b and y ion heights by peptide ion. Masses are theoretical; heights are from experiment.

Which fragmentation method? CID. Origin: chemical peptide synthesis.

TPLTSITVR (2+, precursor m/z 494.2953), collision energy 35
#1 mz 175.119 intensity 4 [y1]
#2 mz 199.108 intensity 15 [b2]
#3 mz 274.187 intensity 5 [y2]
#4 mz 312.192 intensity 35 [b3]
#5 mz 375.235 intensity 21 [y3]
#6 mz 395.245 intensity 23 [y7^2]
#7 mz 413.239 intensity 21 [b4]
#8 mz 443.771 intensity 90 [y8^2]
#9 mz 488.319 intensity 21 [y4]
#10 mz 575.351 intensity 83 [y5]
#11 mz 613.356 intensity 4 [b6]
#12 mz 676.399 intensity 100 [y6]
#13 mz 714.403 intensity 2 [b7]
#14 mz 789.483 intensity 62 [y7]
#15 mz 813.472 intensity 2 [b8]
#16 mz 886.536 intensity 3 [y8]

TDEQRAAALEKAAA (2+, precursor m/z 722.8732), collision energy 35
#1 mz 360.224 intensity 7 [y4]
#2 mz 478.743 intensity 2 [b9^2]
#3 mz 489.267 intensity 6 [y5]
#4 mz 543.265 intensity 4 [b10^2]
#5 mz 550.315 intensity 11 [y11^2]
#6 mz 602.351 intensity 4 [y6]
#7 mz 607.312 intensity 9 [b11^2]
#8 mz 614.836 intensity 36 [y12^2]
#9 mz 630.284 intensity 5 [b5]
#10 mz 642.831 intensity 100 [b12^2]
#11 mz 673.388 intensity 6 [y7]
#12 mz 678.349 intensity 69 [b13^2]
#13 mz 701.321 intensity 12 [b6]
#14 mz 744.425 intensity 2 [y8]
#15 mz 772.358 intensity 15 [b7]
#16 mz 815.462 intensity 2 [y9]
#17 mz 843.396 intensity 19 [b8]
#18 mz 956.480 intensity 34 [b9]
#19 mz 971.563 intensity 1 [y10]
#20 mz 1085.522 intensity 45 [b10]
#21 mz 1213.617 intensity 6 [b11]

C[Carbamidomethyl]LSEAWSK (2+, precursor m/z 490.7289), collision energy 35
#1 mz 234.145 intensity 8 [y2]
#2 mz 246.134 intensity 46 [y4^2]
#3 mz 274.122 intensity 23 [b2]
#4 mz 354.172 intensity 2 [y6^2]
#5 mz 361.154 intensity 6 [b3]
#6 mz 420.224 intensity 6 [y3]
#7 mz 561.234 intensity 2 [b5]
#8 mz 620.304 intensity 9 [y5]
#9 mz 707.336 intensity 100 [y6]
#10 mz 747.313 intensity 3 [b6]
#11 mz 820.420 intensity 3 [y7]
#12 mz 834.345 intensity 1 [b7]

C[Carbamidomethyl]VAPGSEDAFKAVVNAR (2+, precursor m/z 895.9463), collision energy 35
#1 mz 260.106 intensity 2 [b2]
#2 mz 331.143 intensity 4 [b3]
#3 mz 360.199 intensity 6 [y3]
#4 mz 452.772 intensity 2 [y8^2]
#5 mz 459.267 intensity 10 [y4]
#6 mz 545.804 intensity 3 [y10^2]
#7 mz 558.336 intensity 18 [y5]
#8 mz 572.250 intensity 2 [b6]
#9 mz 581.763 intensity 1 [b11^2]
#10 mz 610.325 intensity 8 [y11^2]
#11 mz 629.373 intensity 14 [y6]
#12 mz 653.841 intensity 2 [y12^2]
#13 mz 666.816 intensity 2 [b13^2]
#14 mz 682.352 intensity 8 [y13^2]
#15 mz 701.292 intensity 4 [b7]
#16 mz 730.878 intensity 100 [y14^2]
#17 mz 757.468 intensity 18 [y7]
#18 mz 766.397 intensity 43 [y15^2]
#19 mz 773.372 intensity 4 [b15^2]
#20 mz 808.891 intensity 3 [b16^2]
#21 mz 815.931 intensity 4 [y16^2]
#22 mz 816.319 intensity 5 [b8]
#23 mz 887.356 intensity 58 [b9]
#24 mz 904.536 intensity 10 [y8]
#25 mz 975.573 intensity 18 [y9]
#26 mz 1034.425 intensity 4 [b10]
#27 mz 1090.600 intensity 11 [y10]
#28 mz 1219.643 intensity 2 [y11]
#29 mz 1233.557 intensity 9 [b12]
#30 mz 1306.675 intensity 4 [y12]
#31 mz 1332.625 intensity 5 [b13]
#32 mz 1363.696 intensity 4 [y13]
#33 mz 1431.694 intensity 4 [b14]
#34 mz 1460.749 intensity 27 [y14]
#35 mz 1531.786 intensity 4 [y15]

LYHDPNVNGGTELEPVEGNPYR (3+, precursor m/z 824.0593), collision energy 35
#1 mz 435.235 intensity 10 [y3]
#2 mz 466.235 intensity 36 [y8^2]
#3 mz 529.241 intensity 5 [b4]
#4 mz 530.757 intensity 6 [y9^2]
#5 mz 549.278 intensity 5 [y4]
#6 mz 584.773 intensity 2 [b11^2]
#7 mz 587.299 intensity 3 [y10^2]
#8 mz 606.299 intensity 17 [y5]
#9 mz 626.293 intensity 1 [b5]
#10 mz 649.294 intensity 8 [b12^2]
#11 mz 651.820 intensity 3 [y11^2]
#12 mz 702.344 intensity 2 [y12^2]
#13 mz 705.836 intensity 11 [b13^2]
#14 mz 730.854 intensity 2 [y13^2]
#15 mz 735.342 intensity 17 [y6]
#16 mz 740.336 intensity 2 [b6]
#17 mz 759.365 intensity 3 [y14^2]
#18 mz 770.357 intensity 67 [b14^2]
#19 mz 834.410 intensity 4 [y7]
#20 mz 839.405 intensity 3 [b7]
#21 mz 868.418 intensity 5 [b16^2]
#22 mz 931.463 intensity 100 [y8]
#23 mz 932.939 intensity 35 [b17^2]
#24 mz 953.448 intensity 3 [b8]
#25 mz 961.450 intensity 7 [b18^2]
#26 mz 971.469 intensity 2 [y18^2]
#27 mz 1010.469 intensity 1 [b9]
#28 mz 1018.471 intensity 10 [b19^2]
#29 mz 1060.506 intensity 17 [y9]
#30 mz 1067.490 intensity 2 [b10]
#31 mz 1148.529 intensity 2 [b21^2]
#32 mz 1168.538 intensity 2 [b11]
#33 mz 1173.590 intensity 4 [y10]
#34 mz 1297.581 intensity 4 [b12]
#35 mz 1302.632 intensity 2 [y11]
#36 mz 1410.665 intensity 3 [b13]
#37 mz 1539.707 intensity 15 [b14]

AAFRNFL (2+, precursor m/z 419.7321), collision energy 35
#1 mz 132.102 intensity 15 [y1]
#2 mz 143.081 intensity 19 [b2]
#3 mz 279.170 intensity 9 [y2]
#4 mz 280.651 intensity 1 [b5^2]
#5 mz 290.150 intensity 3 [b3]
#6 mz 348.695 intensity 33 [y5^2]
#7 mz 354.185 intensity 45 [b6^2]
#8 mz 384.214 intensity 15 [y6^2]
#9 mz 393.213 intensity 4 [y3]
#10 mz 446.251 intensity 9 [b4]
#11 mz 549.314 intensity 16 [y4]
#12 mz 560.294 intensity 12 [b5]
#13 mz 696.383 intensity 100 [y5]
#14 mz 707.362 intensity 67 [b6]
#15 mz 767.420 intensity 4 [y6]

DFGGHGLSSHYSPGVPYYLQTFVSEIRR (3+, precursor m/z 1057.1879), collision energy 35
#1 mz 331.220 intensity 1 [y2]
#2 mz 444.304 intensity 4 [y3]
#3 mz 453.761 intensity 3 [y7^2]
#4 mz 504.285 intensity 4 [y8^2]
#5 mz 514.204 intensity 5 [b5]
#6 mz 568.315 intensity 5 [y9^2]
#7 mz 571.226 intensity 8 [b6]
#8 mz 573.347 intensity 3 [y4]
#9 mz 579.752 intensity 1 [b11^2]
#10 mz 623.268 intensity 1 [b12^2]
#11 mz 624.857 intensity 5 [y10^2]
#12 mz 660.379 intensity 4 [y5]
#13 mz 684.310 intensity 8 [b7]
#14 mz 706.388 intensity 5 [y11^2]
#15 mz 749.839 intensity 4 [b15^2]
#16 mz 759.447 intensity 3 [y6]
#17 mz 771.342 intensity 7 [b8]
#18 mz 787.920 intensity 1 [y12^2]
#19 mz 798.365 intensity 3 [b16^2]
#20 mz 836.446 intensity 100 [y13^2]
#21 mz 858.374 intensity 3 [b9]
#22 mz 879.897 intensity 3 [b17^2]
#23 mz 885.981 intensity 4 [y14^2]
#24 mz 906.516 intensity 3 [y7]
#25 mz 914.491 intensity 11 [y15^2]
#26 mz 961.429 intensity 5 [b18^2]
#27 mz 963.018 intensity 61 [y16^2]
#28 mz 995.433 intensity 9 [b10]
#29 mz 1006.534 intensity 66 [y17^2]
#30 mz 1007.563 intensity 34 [y8]
#31 mz 1017.971 intensity 4 [b19^2]
#32 mz 1088.065 intensity 49 [y18^2]
#33 mz 1132.524 intensity 4 [b21^2]
#34 mz 1135.622 intensity 3 [y9]
#35 mz 1156.595 intensity 28 [y19^2]
#36 mz 1158.496 intensity 19 [b11]
#37 mz 1200.111 intensity 54 [y20^2]
#38 mz 1206.058 intensity 4 [b22^2]
#39 mz 1243.627 intensity 65 [y21^2]
#40 mz 1245.528 intensity 31 [b12]
#41 mz 1248.706 intensity 4 [y10]
#42 mz 1255.592 intensity 4 [b23^2]
#43 mz 1300.169 intensity 19 [y22^2]
#44 mz 1328.680 intensity 51 [y23^2]
#45 mz 1363.630 intensity 1 [b25^2]
#46 mz 1399.603 intensity 4 [b14]
#47 mz 1411.769 intensity 3 [y11]
#48 mz 1425.720 intensity 1 [y25^2]
#49 mz 1498.222 intensity 5 [b27^2]
#50 mz 1498.671 intensity 30 [b15]

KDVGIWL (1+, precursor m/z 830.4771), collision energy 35
#1 mz 244.129 intensity 8 [b2]
#2 mz 318.181 intensity 7 [y2]
#3 mz 343.198 intensity 8 [b3]
#4 mz 400.219 intensity 4 [b4]
#5 mz 431.265 intensity 1 [y3]
#6 mz 513.303 intensity 100 [b5]
#7 mz 587.355 intensity 8 [y5]
#8 mz 699.382 intensity 95 [b6]
#9 mz 702.382 intensity 4 [y6]

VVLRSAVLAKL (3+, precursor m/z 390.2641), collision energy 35
#1 mz 199.144 intensity 11 [b2]
#2 mz 222.663 intensity 3 [y4^2]
#3 mz 260.197 intensity 1 [y2]
#4 mz 272.197 intensity 3 [y5^2]
#5 mz 312.228 intensity 6 [b3]
#6 mz 313.703 intensity 7 [b6^2]
#7 mz 331.234 intensity 6 [y3]
#8 mz 363.237 intensity 10 [b7^2]
#9 mz 419.779 intensity 1 [b8^2]
#10 mz 429.282 intensity 2 [y8^2]
#11 mz 444.318 intensity 14 [y4]
#12 mz 485.824 intensity 100 [y9^2]
#13 mz 519.345 intensity 2 [b10^2]
#14 mz 535.358 intensity 12 [y10^2]
#15 mz 543.386 intensity 5 [y5]
#16 mz 626.398 intensity 6 [b6]
#17 mz 725.467 intensity 2 [b7]

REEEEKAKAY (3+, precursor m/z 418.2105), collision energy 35
#1 mz 182.081 intensity 38 [y1]
#2 mz 226.629 intensity 2 [y4^2]
#3 mz 253.118 intensity 12 [y2]
#4 mz 286.151 intensity 23 [b2]
#5 mz 290.676 intensity 8 [y5^2]
#6 mz 337.143 intensity 8 [b5^2]
#7 mz 355.198 intensity 55 [y6^2]
#8 mz 381.213 intensity 11 [y3]
#9 mz 401.190 intensity 36 [b6^2]
#10 mz 436.709 intensity 6 [b7^2]
#11 mz 452.250 intensity 33 [y4]
#12 mz 484.240 intensity 12 [y8^2]
#13 mz 500.757 intensity 58 [b8^2]
#14 mz 536.275 intensity 55 [b9^2]
#15 mz 544.236 intensity 100 [b4]
#16 mz 548.761 intensity 2 [y9^2]
#17 mz 580.345 intensity 19 [y5]
#18 mz 673.279 intensity 31 [b5]
#19 mz 801.374 intensity 3 [b6]
#20 mz 872.411 intensity 5 [b7]

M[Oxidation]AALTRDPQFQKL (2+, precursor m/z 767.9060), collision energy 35
#1 mz 260.197 intensity 7 [y2]
#2 mz 290.117 intensity 7 [b3]
#3 mz 500.748 intensity 15 [b9^2]
#4 mz 535.324 intensity 11 [y4]
#5 mz 574.282 intensity 15 [b10^2]
#6 mz 638.311 intensity 22 [b11^2]
#7 mz 658.870 intensity 4 [y11^2]
#8 mz 660.350 intensity 11 [b6]
#9 mz 694.388 intensity 7 [y12^2]
#10 mz 702.359 intensity 11 [b12^2]
#11 mz 760.435 intensity 85 [y6]
#12 mz 775.377 intensity 100 [b7]
#13 mz 875.462 intensity 4 [y7]
#14 mz 1000.488 intensity 30 [b9]
#15 mz 1132.611 intensity 11 [y9]
#16 mz 1147.556 intensity 30 [b10]
#17 mz 1245.695 intensity 7 [y10]
#18 mz 1275.615 intensity 37 [b11]